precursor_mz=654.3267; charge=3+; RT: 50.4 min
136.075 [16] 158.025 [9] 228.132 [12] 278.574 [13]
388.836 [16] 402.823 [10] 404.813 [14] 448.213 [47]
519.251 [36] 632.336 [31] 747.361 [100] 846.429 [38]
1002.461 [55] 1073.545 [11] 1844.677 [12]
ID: TGAHSYGTLNLVDLAGSER (good, 90%)
PTMs: none
Calculated mass: 1959.9650 Da
Mass error: -3.4 ppm
Explained intensity: 80%
Cleavages seen: 6 of 18
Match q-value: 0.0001
Taxon: Saccharomyces cerevisiae
Order taken from the database: T1-N10, G16-R19
Annotated peaks: 747.361 y7; 1002.461 b10; 448.213 y4; 846.429 y8; 519.251 y5; 632.336 y6; 136.075 immonium Y; 228.132 LN internal

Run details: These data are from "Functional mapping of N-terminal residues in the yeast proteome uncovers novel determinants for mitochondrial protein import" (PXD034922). Sample: Saccharomyces cerevisiae. Proteolysis was carried out with trypsin. Fragmentation was carried out by HCD, with Q Exactive as the instrument.